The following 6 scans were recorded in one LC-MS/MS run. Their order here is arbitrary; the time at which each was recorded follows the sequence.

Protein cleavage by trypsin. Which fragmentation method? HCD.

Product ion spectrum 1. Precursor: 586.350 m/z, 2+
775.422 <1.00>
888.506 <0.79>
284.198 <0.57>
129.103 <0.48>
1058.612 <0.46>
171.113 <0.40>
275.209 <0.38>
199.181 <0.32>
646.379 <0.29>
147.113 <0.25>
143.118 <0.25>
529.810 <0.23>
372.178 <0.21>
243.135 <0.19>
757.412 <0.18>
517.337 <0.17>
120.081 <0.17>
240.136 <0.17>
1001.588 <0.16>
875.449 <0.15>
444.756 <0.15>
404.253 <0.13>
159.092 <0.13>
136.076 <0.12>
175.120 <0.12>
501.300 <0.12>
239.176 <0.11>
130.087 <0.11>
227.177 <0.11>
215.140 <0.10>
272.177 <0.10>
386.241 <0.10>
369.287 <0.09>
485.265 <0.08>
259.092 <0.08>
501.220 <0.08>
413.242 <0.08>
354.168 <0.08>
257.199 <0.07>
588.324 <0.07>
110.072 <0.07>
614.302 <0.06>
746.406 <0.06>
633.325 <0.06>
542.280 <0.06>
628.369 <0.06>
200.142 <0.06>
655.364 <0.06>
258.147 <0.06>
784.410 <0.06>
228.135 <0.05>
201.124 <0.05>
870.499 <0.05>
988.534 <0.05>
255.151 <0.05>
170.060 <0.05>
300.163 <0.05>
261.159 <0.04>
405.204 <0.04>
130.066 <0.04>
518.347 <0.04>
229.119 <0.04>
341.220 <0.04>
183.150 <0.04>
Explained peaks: y1 +K = 147.113; y2 +K = 275.209; y4 +EL = 517.337; y5 +E = 646.379; y6 +E = 775.422; y7 +L = 888.506; y7^2 = 444.756; y9 +VA = 1058.612; y9^2 = 529.810; b3 +IVA = 284.198; b6 +LEE = 655.364; b7 +E = 784.410; y1-H2O = 129.103; y1-NH3 = 130.087; y2-H2O = 257.199; y5-H2O = 628.369; y6-H2O = 757.412; y7-H2O = 870.499; int(VA-CO) = 143.118; int(VA) = 171.113; int(LE-CO) = 215.140; int(LE) = 243.135; int(EE) = 259.092; int(LEE-H2O) = 354.168; int(LEE) = 372.178; int(VALE) = 413.242; int(LEEE) = 501.220
ID: IVALEEELKK, 99%
Elution time: 57.5 minutes

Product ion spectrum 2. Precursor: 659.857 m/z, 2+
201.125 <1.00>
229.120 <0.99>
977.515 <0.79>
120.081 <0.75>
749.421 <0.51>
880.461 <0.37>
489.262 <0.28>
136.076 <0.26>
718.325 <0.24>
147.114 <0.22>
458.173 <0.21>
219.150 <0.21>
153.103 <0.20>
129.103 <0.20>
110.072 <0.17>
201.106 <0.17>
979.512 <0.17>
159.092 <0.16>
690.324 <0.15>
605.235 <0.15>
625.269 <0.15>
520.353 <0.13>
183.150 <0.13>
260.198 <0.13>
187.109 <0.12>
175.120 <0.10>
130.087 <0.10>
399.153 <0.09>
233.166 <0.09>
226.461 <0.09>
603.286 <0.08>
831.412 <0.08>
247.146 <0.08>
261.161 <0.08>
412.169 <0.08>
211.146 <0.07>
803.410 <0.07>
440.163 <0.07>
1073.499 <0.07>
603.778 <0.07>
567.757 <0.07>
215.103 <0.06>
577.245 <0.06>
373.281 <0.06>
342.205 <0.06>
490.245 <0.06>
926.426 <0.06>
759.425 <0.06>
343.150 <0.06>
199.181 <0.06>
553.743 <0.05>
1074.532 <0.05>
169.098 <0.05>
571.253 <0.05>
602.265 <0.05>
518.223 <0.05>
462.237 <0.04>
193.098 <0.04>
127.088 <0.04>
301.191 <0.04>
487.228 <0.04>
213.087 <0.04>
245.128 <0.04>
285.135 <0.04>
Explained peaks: y1 +K = 147.114; y2 +L = 260.198; y3 +L = 373.281; y4 +F = 520.353; y7 +GGD = 749.421; y8 +M = 880.461; y9 +P = 977.515; y9^2 = 489.262; b2 +DL = 229.120; b3 +I = 342.205; y1-H2O = 129.103; y1-NH3 = 130.087; a2 = 201.125; int(IP-CO) = 183.150; int(IP) = 211.146; int(FL-CO) = 233.166; int(FL) = 261.161; int(PMGGD) = 458.173; imm F = 120.081
ID: DLIPMGGDFLLK, 99%
Elution time: 77.1 minutes

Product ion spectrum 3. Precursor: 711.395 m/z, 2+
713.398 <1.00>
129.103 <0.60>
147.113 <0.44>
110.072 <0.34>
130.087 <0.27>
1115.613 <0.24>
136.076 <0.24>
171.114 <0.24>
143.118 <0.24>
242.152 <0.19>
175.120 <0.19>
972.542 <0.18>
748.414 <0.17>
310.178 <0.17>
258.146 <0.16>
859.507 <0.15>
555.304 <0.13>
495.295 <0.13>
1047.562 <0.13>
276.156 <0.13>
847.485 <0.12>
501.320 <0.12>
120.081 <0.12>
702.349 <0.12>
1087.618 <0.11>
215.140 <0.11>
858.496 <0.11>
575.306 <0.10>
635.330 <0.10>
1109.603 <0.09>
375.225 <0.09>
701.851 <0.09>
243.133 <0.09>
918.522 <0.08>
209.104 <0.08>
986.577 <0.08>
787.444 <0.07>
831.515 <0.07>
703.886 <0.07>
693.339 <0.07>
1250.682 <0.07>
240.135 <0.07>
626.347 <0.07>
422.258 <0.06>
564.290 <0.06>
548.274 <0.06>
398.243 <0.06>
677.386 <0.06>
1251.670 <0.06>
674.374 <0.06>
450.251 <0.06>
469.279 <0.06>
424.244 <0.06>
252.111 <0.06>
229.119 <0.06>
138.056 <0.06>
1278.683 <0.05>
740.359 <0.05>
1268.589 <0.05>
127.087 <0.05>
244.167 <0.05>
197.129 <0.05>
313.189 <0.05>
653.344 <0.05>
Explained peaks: y1 +K = 147.113; y2 +E = 276.156; y3 +V = 375.225; y5 +AE = 575.306; y6 +V = 674.374; y8 +AL = 858.496; y9 +N = 972.542; y10 +H = 1109.603; y10^2 = 555.304; y12 +AA = 1251.670; y12^2 = 626.347; b2 +AV = 171.114; b3 +A = 242.152; b4 +A = 313.189; b5 +H = 450.251; b6 +N = 564.290; b7 +A = 635.330; b8 +L = 748.414; b9 +V = 847.485; b9^2 = 424.244; b10 +A = 918.522; b11 +E = 1047.562; y1-H2O = 129.103; y1-NH3 = 130.087; y2-H2O = 258.146; a2 = 143.118; int(AH) = 209.104; int(EV) = 229.119; int(HN) = 252.111; int(NALV) = 398.243; imm H = 110.072
ID: AVAAHNALVAEVEK, 90%
Elution time: 23.7 minutes

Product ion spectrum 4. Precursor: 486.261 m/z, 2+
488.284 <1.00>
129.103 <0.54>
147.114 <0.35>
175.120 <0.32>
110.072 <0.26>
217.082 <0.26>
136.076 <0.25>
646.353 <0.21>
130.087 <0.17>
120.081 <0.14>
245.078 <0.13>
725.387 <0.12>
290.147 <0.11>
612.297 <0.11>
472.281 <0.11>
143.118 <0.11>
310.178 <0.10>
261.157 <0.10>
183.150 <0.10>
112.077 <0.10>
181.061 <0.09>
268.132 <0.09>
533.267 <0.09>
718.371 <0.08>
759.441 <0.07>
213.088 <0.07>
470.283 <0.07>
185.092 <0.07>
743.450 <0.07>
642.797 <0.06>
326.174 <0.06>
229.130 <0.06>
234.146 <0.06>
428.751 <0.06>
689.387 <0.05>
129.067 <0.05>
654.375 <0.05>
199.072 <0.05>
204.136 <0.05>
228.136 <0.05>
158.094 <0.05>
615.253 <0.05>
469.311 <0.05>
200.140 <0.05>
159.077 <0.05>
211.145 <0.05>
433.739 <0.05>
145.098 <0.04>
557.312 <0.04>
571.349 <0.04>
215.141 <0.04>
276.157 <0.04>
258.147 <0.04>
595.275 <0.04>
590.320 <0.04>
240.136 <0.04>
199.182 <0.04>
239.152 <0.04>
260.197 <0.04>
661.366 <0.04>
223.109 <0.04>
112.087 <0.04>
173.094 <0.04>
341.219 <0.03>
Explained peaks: y1 +R = 175.120; y2 +D = 290.147; y4 +KD = 533.267; y5 +L = 646.353; y6 +I = 759.441; y7^2 +P = 428.751; b2 +DP = 213.088; b3 +I = 326.174; y1-NH3 = 158.094; a2 = 185.092; imm R-NH3 = 112.087
ID: DPILKDDR, 99%
Elution time: 15.6 minutes

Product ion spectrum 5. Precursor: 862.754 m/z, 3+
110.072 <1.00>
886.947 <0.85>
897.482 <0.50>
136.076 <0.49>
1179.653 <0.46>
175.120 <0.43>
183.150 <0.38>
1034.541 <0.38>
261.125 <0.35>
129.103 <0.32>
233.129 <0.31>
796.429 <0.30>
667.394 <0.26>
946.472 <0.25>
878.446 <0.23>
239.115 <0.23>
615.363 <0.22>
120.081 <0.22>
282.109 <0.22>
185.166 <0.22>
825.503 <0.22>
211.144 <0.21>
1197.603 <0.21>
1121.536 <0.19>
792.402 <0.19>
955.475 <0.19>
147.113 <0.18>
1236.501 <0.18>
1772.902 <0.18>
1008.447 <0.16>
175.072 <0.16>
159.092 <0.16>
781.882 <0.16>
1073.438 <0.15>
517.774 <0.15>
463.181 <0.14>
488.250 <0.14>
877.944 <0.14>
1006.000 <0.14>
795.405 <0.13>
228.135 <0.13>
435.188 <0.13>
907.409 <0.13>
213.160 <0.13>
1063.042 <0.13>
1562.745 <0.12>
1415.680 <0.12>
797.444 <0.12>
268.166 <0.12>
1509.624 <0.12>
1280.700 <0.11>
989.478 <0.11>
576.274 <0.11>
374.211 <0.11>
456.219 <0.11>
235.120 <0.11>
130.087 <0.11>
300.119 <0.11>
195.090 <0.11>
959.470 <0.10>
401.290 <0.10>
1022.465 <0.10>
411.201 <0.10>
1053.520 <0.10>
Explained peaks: y1 +R = 175.120; y3 +LL = 401.290; y5 +HE = 667.394; y6 +E = 796.429; y7 +T = 897.482; y8 +H = 1034.541; y8^2 = 517.774; y9 +Y = 1197.603; y11 +SM = 1415.680; y12 +F = 1562.745; y12^2 = 781.882; y14 +PI = 1772.902; y14^2 = 886.947; y15^2 +H = 955.475; y16^2 +T = 1006.000; y19^3 +PYL = 795.405; b3 +DSP = 300.119; b4 +Y = 463.181; b5 +L = 576.274; b8^2 +THP = 456.219; y14-H2O^2 = 877.944; y15-H2O^2 = 946.472; b3-H2O = 282.109; a2 = 175.072; a4 = 435.188; int(PI-CO) = 183.150; int(PI) = 211.144; int(PY-CO) = 233.129; int(HP) = 235.120; int(TH) = 239.115; int(PY) = 261.125; int(PYL) = 374.211; imm H = 110.072; imm F = 120.081; imm Y = 136.076; y14-H2O^2 M+1 = 878.446
ID: DSPYLTHPIFSMYHTEHELLR, 99%
Elution time: 50.5 minutes

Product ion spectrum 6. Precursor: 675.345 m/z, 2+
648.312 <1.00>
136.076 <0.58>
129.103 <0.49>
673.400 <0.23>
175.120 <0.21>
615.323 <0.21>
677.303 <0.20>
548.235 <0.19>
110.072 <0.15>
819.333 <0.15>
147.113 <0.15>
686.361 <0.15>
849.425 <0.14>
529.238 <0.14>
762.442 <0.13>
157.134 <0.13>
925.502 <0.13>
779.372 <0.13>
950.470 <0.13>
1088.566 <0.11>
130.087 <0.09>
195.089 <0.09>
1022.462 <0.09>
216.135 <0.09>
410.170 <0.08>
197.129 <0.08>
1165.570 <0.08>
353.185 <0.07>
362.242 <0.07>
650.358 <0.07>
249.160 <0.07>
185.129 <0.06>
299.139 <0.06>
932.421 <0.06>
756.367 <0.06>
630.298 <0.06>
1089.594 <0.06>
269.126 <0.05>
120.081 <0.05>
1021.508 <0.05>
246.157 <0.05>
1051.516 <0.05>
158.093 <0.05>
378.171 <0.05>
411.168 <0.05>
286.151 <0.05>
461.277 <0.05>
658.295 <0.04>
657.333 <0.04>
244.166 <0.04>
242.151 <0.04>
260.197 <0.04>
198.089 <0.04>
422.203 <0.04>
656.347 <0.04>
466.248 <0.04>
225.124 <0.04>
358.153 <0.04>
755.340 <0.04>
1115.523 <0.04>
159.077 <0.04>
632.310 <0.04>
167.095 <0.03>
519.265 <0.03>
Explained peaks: y1 +R = 175.120; y2 +A = 246.157; y6 = 615.323; y7 +A = 686.361; y8 +Y = 849.425; y9 +T = 950.470; y10 +A = 1021.508; y12 +GS = 1165.570; b2 +AL = 185.129; b3 +G = 242.151; y1-NH3 = 158.093; a2 = 157.134; imm Y = 136.076
ID: ALGSATYAPANSAR, 99%
Elution time: 21.3 minutes